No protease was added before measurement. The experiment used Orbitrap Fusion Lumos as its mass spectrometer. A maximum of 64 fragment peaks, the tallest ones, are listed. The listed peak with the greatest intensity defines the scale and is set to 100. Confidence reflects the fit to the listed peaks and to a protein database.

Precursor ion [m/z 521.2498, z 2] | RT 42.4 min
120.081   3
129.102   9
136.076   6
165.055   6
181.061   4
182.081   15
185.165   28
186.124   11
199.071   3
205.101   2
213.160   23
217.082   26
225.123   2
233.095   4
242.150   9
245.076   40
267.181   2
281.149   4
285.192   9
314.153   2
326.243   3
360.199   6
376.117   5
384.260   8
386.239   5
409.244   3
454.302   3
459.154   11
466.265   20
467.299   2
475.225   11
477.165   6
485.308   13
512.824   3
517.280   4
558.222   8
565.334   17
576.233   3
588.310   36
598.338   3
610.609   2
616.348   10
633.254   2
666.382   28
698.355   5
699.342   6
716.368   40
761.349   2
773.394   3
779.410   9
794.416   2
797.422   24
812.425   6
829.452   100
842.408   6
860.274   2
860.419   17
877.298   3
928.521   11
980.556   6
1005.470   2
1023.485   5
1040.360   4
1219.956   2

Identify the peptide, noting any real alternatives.
DEMTVGKVY [0.99]

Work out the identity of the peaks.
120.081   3 [?]
129.102   9 [?]
136.076   6 [Y immonium]
165.055   6 [?]
181.061   4 [?]
182.081   15 [y(1)]
185.165   28 [?]
186.124   11 [?]
199.071   3 [?]
205.101   2 [?]
213.160   23 [?]
217.082   26 [a(2)]
225.123   2 [y(4)-NH3^2]
233.095   4 [?]
242.150   9 [?]
245.076   40 [b(2)]
267.181   2 [?]
281.149   4 [y(2)]
285.192   9 [VGK internal]
314.153   2 [?]
326.243   3 [?]
360.199   6 [?]
376.117   5 [b(3)]
384.260   8 [VGKV internal]
386.239   5 [TVGK internal]
409.244   3 [y(3)]
454.302   3 [?]
459.154   11 [b(4)-H2O]
466.265   20 [y(4)]
467.299   2 [?]
475.225   11 [?]
477.165   6 [b(4)]
485.308   13 [?]
512.824   3 [?]
517.280   4 [?]
558.222   8 [b(5)-H2O]
565.334   17 [y(5)]
576.233   3 [b(5)]
588.310   36 [?]
598.338   3 [?]
610.609   2 [?]
616.348   10 [?]
633.254   2 [b(6)]
666.382   28 [y(6)]
698.355   5 [?]
699.342   6 [?]
716.368   40 [?]
761.349   2 [b(7)]
773.394   3 [?]
779.410   9 [y(7)-H2O]
794.416   2 [?]
797.422   24 [y(7)]
812.425   6 [?]
829.452   100 [?]
842.408   6 [b(8)-H2O]
860.274   2 [?]
860.419   17 [b(8)]
877.298   3 [?]
928.521   11 [?]
980.556   6 [?]
1005.470   2 [?]
1023.485   5 [?]
1040.360   4 [?]
1219.956   2 [?]

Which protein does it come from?
Voltage-dependent N-type calcium channel subunit alpha-1B (CACNA1B, Q00975), residues 1847 to 1855.